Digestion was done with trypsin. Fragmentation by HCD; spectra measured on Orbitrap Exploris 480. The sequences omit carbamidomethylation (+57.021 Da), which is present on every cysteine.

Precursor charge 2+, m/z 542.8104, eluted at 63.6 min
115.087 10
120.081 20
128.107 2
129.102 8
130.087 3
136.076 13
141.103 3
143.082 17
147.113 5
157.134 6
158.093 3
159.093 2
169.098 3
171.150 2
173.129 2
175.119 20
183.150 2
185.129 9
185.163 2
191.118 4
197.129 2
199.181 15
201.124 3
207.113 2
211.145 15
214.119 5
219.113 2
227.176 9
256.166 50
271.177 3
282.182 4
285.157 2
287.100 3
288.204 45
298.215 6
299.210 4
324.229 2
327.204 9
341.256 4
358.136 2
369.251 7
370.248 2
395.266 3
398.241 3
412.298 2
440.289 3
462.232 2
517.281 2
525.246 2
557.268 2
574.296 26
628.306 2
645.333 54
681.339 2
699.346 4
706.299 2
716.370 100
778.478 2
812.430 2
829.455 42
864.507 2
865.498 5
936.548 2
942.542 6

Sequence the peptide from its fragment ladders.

The neutral mass calculated from the precursor m/z 542.8104 and charge 2+ is 1083.606 Da.

Take water plus a proton (19.018) as the start and read the y series from the C-terminus:
y1 175.119: +156.101 = R
y2 288.204: +113.085 = L/I
y? 574.296: +286.092 = an open gap
y? 645.333: +71.037 = A
y? 716.370: +71.037 = A
y? 829.455: +113.085 = L/I
y? 942.542: +113.087 = L/I
From the final y ion to the whole peptide (MH+): 142.07 = maybe A + A

b series read N-terminus first; origin at a proton (1.007):
b2 143.082: +142.075 = maybe A + A
b3 256.166: +113.084 = L/I
b4 369.251: +113.085 = L/I
b5 440.289: +71.038 = A

Partial sequence: (142.075 Da)LLAA(286.092 Da)LR. Read L as L or I.

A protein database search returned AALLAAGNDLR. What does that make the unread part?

- AA: calculated 142.074, observed 142.075
- GND: calculated 286.091, observed 286.092
The peptide's calculated mass is 1083.604 Da.

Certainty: firm, 99%
Ion assignments: 115.087 -> a2 | 143.082 -> b2 | 157.134 -> int. AL-CO | 158.093 -> y1-NH3 | 175.119 -> y1 | 185.129 -> int. AL | 199.181 -> int. LL-CO | 227.176 -> int. LL | 256.166 -> b3 | 271.177 -> y2-NH3 | 287.100 -> int. GND | 288.204 -> y2 | 298.215 -> int. ALL | 341.256 -> a4 | 358.136 -> int. AGND | 369.251 -> b4 | 440.289 -> b5 | 557.268 -> y5-NH3 | 574.296 -> y5 | 628.306 -> y6-NH3 | 645.333 -> y6 | 699.346 -> y7-NH3 | 716.370 -> y7 | 812.430 -> y8-NH3 | 829.455 -> y8 | 942.542 -> y9